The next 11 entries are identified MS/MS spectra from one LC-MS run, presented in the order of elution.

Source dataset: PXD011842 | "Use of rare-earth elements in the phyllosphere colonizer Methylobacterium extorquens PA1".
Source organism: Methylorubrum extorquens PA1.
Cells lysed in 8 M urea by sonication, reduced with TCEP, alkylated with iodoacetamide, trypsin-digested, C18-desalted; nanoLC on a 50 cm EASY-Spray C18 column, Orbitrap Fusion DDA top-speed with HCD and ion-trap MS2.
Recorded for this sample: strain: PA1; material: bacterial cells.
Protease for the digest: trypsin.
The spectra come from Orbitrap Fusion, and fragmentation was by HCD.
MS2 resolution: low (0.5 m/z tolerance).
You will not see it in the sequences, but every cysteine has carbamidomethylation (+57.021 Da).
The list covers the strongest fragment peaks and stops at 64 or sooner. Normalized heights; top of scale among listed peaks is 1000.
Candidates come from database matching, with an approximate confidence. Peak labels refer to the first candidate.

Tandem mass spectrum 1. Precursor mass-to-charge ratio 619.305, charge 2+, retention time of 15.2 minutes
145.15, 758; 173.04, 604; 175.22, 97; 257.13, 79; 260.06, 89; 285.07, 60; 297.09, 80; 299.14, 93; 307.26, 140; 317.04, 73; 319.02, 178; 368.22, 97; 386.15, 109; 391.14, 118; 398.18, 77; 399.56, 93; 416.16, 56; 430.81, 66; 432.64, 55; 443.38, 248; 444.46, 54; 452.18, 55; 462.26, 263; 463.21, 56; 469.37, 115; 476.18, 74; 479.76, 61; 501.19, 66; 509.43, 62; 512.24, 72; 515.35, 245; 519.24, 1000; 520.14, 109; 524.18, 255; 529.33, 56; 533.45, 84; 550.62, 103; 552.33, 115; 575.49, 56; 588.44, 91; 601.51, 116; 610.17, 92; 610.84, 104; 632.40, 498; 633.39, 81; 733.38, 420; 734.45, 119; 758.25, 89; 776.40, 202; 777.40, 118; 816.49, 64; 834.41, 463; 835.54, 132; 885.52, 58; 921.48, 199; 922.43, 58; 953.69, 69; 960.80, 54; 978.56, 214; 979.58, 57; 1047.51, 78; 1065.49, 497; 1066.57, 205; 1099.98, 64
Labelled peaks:
175.22,y1
391.14,y3
462.26,y4
519.24,y5
632.40,y6
733.38,y7
834.41,y8
921.48,y9
978.56,y10
1065.49,y11
533.45,y11^2
173.04,b2
260.06,b3
776.40,b9
501.19,y5-H2O
816.49,y8-H2O
452.18,y9-H2O^2
1047.51,y11-H2O
299.14,b4-H2O
386.15,b5-H2O
145.15,a2
610.17,precursor-H2O^2
463.21,y4 M+1
520.14,y5 M+1
633.39,y6 M+1
734.45,y7 M+1
777.40,b9 M+1
835.54,y8 M+1
922.43,y9 M+1
979.58,y10 M+1
1066.57,y11 M+1
What it could be:
1) TASGSTTIGASER: very high
Intensity explained: 69%
Bonds covered: 10 of 12
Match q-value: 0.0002
Protein's organism: Methylorubrum extorquens
Order not fixed by the main ion series: T1-A2, S11-E12

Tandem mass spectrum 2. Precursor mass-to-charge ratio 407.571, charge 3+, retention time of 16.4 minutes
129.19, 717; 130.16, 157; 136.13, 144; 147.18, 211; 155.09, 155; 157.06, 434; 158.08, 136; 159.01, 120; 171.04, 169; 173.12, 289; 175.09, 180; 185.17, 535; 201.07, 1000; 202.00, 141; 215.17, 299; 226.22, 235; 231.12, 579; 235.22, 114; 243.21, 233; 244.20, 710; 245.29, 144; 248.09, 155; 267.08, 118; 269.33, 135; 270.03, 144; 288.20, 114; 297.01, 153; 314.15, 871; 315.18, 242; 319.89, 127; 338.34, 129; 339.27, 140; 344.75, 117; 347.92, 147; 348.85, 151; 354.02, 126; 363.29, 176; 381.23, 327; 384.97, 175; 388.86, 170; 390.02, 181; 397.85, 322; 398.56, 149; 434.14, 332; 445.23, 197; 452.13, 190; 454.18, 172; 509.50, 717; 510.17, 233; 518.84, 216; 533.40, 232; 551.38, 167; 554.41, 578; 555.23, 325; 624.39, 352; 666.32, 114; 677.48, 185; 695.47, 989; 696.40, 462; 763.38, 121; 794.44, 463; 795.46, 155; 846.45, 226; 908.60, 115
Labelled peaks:
147.18,y1
244.20,y2
381.23,y3
509.50,y4
624.39,y5
695.47,y6
794.44,y7
397.85,y7^2
518.84,y9^2
554.41,y10^2
185.17,b2
314.15,b3
129.19,y1-H2O
226.22,y2-H2O
363.29,y3-H2O
157.06,a2
696.40,y6 M+1
795.46,y7 M+1
What it could be:
1) IAELVADKHPK: very high
Intensity explained: 48%
Bonds covered: 10 of 10
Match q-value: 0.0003
Protein's organism: Methylorubrum extorquens
Order not fixed by the main ion series: none

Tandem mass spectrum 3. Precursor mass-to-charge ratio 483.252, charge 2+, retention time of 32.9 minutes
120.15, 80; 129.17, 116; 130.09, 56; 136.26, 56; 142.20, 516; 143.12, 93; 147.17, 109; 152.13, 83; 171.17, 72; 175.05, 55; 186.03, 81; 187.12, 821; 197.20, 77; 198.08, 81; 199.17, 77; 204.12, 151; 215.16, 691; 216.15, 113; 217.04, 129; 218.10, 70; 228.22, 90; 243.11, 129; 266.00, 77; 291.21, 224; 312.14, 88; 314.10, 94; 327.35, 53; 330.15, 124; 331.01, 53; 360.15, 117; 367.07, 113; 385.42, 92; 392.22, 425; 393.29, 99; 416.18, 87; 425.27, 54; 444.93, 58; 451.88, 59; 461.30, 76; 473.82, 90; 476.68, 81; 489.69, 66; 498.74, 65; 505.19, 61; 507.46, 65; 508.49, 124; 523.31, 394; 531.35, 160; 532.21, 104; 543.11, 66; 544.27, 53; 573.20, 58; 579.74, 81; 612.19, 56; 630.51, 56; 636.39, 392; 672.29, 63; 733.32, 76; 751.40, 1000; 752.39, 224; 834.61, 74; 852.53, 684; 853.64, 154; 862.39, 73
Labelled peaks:
147.17,y1
204.12,y2
291.21,y3
392.22,y4
523.31,y5
636.39,y6
751.40,y7
852.53,y8
215.16,b2
330.15,b3
129.17,y1-H2O
505.19,y5-H2O
733.32,y7-H2O
197.20,b2-H2O
312.14,b3-H2O
425.27,b4-H2O
187.12,a2
393.29,y4 M+1
752.39,y7 M+1
853.64,y8 M+1
What it could be:
1) ITDLMTSGK: very high
Intensity explained: 60%
Bonds covered: 8 of 8
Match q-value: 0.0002
Order not fixed by the main ion series: none

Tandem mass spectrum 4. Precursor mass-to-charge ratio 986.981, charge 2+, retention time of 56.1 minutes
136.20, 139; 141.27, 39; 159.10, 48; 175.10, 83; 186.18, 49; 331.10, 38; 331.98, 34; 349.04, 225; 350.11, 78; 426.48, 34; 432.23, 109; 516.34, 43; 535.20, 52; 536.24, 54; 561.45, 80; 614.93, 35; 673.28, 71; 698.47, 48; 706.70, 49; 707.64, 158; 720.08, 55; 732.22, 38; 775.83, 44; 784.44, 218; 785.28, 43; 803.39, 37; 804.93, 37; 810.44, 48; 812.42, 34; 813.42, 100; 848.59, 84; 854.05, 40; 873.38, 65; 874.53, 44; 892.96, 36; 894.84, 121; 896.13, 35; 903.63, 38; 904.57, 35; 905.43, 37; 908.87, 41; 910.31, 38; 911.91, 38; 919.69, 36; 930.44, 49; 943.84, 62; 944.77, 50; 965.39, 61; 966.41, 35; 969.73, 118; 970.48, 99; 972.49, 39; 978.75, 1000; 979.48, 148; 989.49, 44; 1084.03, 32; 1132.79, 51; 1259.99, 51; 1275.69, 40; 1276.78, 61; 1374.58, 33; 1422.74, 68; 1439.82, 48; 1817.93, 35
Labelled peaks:
175.10,y1
432.23,y3
561.45,y4
803.39,y6
1275.69,y11
720.08,y12^2
894.84,y14^2
186.18,b2
349.04,b3
535.20,b4
698.47,b5
970.48,b8
673.28,y5-NH3
873.38,y7-NH3
136.20,immonium Y
159.10,immonium W
350.11,b3 M+1
874.53,y7-NH3 M+1
What it could be:
1) NAYWYGSQLSIEETRR: very high
Intensity explained: 29%
Bonds covered: 9 of 15
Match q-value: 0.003
Order not fixed by the main ion series: N1-A2, G6-Q8, L9-S10, I11-E12, T14-R15

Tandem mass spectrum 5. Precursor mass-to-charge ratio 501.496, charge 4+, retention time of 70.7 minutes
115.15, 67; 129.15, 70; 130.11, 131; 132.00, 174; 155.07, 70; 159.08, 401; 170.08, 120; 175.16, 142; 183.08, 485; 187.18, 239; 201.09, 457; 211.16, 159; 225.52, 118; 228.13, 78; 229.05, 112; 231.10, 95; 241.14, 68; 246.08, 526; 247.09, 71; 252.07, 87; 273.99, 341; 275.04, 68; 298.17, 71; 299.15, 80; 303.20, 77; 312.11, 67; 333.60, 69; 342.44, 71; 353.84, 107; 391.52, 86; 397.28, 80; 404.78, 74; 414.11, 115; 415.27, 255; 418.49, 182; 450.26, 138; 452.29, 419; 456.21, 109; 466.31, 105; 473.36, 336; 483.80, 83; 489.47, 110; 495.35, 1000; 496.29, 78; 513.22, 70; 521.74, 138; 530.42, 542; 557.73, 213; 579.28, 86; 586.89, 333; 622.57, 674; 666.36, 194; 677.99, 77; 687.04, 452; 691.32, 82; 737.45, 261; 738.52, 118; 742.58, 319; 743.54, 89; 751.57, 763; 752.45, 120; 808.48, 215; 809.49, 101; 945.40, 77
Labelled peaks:
175.16,y1
303.20,y2
450.26,y3
579.28,y4
666.36,y5
737.45,y6
808.48,y7
404.78,y7^2
945.40,y8
473.36,y8^2
530.42,y9^2
586.89,y10^2
622.57,y11^2
415.27,y11^3
687.04,y12^2
751.57,y13^2
229.05,b2
677.99,y12-H2O^2
211.16,b2-H2O
298.17,b3-H2O
201.09,a2
159.08,immonium W
738.52,y6 M+1
809.49,y7 M+1
What it could be:
1) EVSWEEAINHAASEFKR: very high
Intensity explained: 48%
Bonds covered: 14 of 16
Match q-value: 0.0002
Order not fixed by the main ion series: E1-V2, S3-W4

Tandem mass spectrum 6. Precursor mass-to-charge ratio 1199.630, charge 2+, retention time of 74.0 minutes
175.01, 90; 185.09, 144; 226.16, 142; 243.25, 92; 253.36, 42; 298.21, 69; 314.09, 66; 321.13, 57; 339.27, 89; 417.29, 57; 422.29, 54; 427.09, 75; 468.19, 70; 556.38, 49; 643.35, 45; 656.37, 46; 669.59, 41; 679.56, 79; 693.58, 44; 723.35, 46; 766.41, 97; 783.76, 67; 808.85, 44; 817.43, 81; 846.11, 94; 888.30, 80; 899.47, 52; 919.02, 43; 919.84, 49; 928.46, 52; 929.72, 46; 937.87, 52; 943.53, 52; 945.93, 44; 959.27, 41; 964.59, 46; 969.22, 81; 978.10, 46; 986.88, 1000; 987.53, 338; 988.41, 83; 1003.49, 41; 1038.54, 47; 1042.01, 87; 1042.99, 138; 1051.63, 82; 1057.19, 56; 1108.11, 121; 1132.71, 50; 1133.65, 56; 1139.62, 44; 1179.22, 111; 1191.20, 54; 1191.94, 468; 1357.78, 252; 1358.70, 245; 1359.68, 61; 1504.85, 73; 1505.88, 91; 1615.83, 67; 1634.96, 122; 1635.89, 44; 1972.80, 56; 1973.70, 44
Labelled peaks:
175.01,y1
417.29,y3
888.30,y7
1132.71,y9
1357.78,y11
679.56,y11^2
1504.85,y12
817.43,y13^2
937.87,y15^2
986.88,y16^2
185.09,b2
298.21,b3
427.09,b4
1615.83,y13-H2O
1042.01,y17-H2O^2
1358.70,y11 M+1
What it could be:
1) LALEPQIEFPKDEEQTIIER: very high
Intensity explained: 40%
Bonds covered: 11 of 19
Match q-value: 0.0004
Protein's organism: Methylorubrum extorquens
Order not fixed by the main ion series: L1-A2, Q6-I7, P10-K11, D12-E13, E14-I17, I18-E19

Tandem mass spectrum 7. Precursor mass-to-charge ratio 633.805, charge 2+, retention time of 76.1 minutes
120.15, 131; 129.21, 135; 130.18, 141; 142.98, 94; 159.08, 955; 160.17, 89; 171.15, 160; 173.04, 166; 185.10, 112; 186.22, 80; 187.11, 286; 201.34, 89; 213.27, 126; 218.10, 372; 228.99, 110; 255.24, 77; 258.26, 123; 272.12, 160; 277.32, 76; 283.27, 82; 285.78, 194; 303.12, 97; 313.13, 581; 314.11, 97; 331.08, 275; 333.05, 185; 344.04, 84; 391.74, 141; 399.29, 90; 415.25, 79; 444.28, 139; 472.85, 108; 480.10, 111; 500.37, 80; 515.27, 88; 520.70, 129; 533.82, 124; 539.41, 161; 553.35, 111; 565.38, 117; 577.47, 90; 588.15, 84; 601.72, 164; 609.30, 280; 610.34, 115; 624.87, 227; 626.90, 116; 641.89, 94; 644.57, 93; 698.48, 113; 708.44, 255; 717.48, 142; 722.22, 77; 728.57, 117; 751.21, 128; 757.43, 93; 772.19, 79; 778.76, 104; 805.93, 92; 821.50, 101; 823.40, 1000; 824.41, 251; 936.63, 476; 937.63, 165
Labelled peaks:
218.10,y2
333.05,y3
480.10,y4
609.30,y5
708.44,y6
823.40,y7
936.63,y8
331.08,b3
444.28,b4
129.21,y1-H2O
313.13,b3-H2O
303.12,a3
624.87,precursor-H2O^2
120.15,immonium F
159.08,immonium W
610.34,y5 M+1
824.41,y7 M+1
937.63,y8 M+1
What it could be:
1) GSWLDVEFDAK: very high
Intensity explained: 52%
Bonds covered: 7 of 10
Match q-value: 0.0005
Protein's organism: Methylorubrum extorquens
Order not fixed by the main ion series: G1-W3, A10-K11

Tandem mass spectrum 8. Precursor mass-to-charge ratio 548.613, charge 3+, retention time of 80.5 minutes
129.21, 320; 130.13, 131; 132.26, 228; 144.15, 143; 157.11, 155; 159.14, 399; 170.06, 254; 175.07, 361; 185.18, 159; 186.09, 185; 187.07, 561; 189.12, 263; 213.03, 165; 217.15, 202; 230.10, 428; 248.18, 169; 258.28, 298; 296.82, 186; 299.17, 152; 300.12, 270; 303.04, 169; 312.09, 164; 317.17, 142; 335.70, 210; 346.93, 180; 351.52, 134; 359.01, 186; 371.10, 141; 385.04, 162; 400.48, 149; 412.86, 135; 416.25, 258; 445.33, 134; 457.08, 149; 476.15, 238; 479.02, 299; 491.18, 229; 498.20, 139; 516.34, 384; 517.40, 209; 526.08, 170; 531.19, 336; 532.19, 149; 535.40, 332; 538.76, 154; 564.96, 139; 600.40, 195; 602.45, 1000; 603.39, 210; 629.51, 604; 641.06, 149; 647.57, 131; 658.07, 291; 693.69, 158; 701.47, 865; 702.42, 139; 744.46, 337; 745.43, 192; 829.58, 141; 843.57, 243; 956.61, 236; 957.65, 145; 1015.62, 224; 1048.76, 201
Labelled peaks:
175.07,y1
416.25,y3
531.19,y4
602.45,y5
701.47,y6
351.52,y6^2
829.58,y7
1015.62,y9
564.96,y10^2
600.40,y11^2
658.07,y12^2
217.15,b2
445.33,b4
516.34,b5
629.51,b6
744.46,b7
189.12,a2
532.19,y4 M+1
603.39,y5 M+1
702.42,y6 M+1
745.43,b7 M+1
What it could be:
1) DTLDALDAQVADLQR: very high
Intensity explained: 42%
Bonds covered: 12 of 14
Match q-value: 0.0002
Protein's organism: Methylorubrum extorquens
Order not fixed by the main ion series: D1-T2, L13-Q14

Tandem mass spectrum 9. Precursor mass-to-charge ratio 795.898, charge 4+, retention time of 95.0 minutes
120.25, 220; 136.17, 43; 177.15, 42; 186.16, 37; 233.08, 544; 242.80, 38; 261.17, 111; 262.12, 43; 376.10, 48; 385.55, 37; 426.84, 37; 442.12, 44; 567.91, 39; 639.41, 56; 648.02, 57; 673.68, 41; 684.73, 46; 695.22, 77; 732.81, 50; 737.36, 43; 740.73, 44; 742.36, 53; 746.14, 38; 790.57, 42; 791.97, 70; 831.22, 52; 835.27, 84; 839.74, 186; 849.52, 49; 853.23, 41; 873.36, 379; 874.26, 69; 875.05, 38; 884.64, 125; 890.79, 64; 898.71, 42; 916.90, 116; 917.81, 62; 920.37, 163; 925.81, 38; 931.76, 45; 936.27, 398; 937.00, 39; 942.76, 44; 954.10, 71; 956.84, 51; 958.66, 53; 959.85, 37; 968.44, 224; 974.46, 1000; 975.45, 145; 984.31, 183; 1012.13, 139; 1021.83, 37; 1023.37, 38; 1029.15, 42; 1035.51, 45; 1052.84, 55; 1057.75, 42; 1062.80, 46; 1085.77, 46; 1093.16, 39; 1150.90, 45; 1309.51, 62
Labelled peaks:
898.71,y9
835.27,y16^2
884.64,y17^2
920.37,y18^2
1057.75,y20^2
1093.16,y21^2
1150.90,y22^2
839.74,y24^3
873.36,y25^3
916.90,y26^3
936.27,y27^3
974.46,y28^3
1012.13,y29^3
261.17,b2
376.10,b3
233.08,a2
968.44,a9 or y28-H2O^3
984.31,y19^2 or b18^2
120.25,immonium F
What it could be:
1) FLDGMTTDDAFKAVADRLEGETLGNAPVAR: very high
Intensity explained: 65%
Bonds covered: 13 of 29
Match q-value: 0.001
Protein's organism: Methylorubrum extorquens
Order not fixed by the main ion series: T7-D8, F11-K12, A15-E21, T22-R30

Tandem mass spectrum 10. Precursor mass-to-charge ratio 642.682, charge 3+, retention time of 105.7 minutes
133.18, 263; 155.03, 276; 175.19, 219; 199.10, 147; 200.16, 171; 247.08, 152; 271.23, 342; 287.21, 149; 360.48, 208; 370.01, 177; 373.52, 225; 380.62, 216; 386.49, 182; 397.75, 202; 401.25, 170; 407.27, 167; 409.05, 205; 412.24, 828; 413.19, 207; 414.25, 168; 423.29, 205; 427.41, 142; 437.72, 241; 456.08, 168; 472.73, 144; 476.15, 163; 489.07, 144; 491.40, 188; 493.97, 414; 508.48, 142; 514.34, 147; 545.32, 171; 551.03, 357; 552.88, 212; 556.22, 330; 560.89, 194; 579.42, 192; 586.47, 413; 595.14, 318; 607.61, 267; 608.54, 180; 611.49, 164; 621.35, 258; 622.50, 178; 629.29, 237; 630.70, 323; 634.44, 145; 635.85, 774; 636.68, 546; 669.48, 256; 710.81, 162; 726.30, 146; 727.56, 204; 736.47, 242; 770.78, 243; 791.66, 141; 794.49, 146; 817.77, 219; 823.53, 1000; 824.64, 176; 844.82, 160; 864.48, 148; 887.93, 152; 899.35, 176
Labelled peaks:
175.19,y1
556.22,y4
669.48,y5
726.30,y6
823.53,y7
200.16,b3
493.97,b11-H2O^2
412.24,b5 or y7^2
824.64,y7 M+1
What it could be:
1) GAAVLFVMTGGVPGLFAYR: very high
Intensity explained: 23%
Bonds covered: 6 of 18
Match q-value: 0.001
Order not fixed by the main ion series: G1-A3, V4-V12, F16-Y18

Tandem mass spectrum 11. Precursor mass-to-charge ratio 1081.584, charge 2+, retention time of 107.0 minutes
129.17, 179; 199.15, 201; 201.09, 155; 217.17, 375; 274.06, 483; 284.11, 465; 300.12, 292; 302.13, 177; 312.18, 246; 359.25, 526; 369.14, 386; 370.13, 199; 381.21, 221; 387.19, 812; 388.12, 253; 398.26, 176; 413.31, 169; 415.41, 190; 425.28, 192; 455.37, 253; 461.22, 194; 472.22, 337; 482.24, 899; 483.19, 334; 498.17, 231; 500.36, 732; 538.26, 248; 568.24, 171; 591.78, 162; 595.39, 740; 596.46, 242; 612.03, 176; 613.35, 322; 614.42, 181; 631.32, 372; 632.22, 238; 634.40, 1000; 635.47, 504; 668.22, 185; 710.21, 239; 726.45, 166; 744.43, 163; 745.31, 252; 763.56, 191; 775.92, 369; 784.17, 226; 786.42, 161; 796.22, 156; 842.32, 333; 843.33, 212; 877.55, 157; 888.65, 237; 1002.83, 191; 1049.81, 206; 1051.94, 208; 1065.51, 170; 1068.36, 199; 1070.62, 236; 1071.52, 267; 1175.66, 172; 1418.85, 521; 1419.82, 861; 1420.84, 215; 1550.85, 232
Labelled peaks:
381.21,y3
634.40,y6
763.56,y7
1418.85,y13
710.21,y13^2
888.65,y16^2
217.17,b2
274.06,b3
387.19,b4
500.36,b5
613.35,b6
744.43,b7
129.17,y1-H2O
199.15,b2-H2O
369.14,b4-H2O
482.24,b5-H2O
595.39,b6-H2O
726.45,b7-H2O
359.25,a4
388.12,b4 M+1
483.19,b5-H2O M+1
596.46,b6-H2O M+1
635.47,y6 M+1
What it could be:
1) SEGLILMPFGLQIEPGVSFK: high
Intensity explained: 50%
Bonds covered: 9 of 19
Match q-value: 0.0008
Order not fixed by the main ion series: S1-E2, P8-I13, P15-V17, S18-K20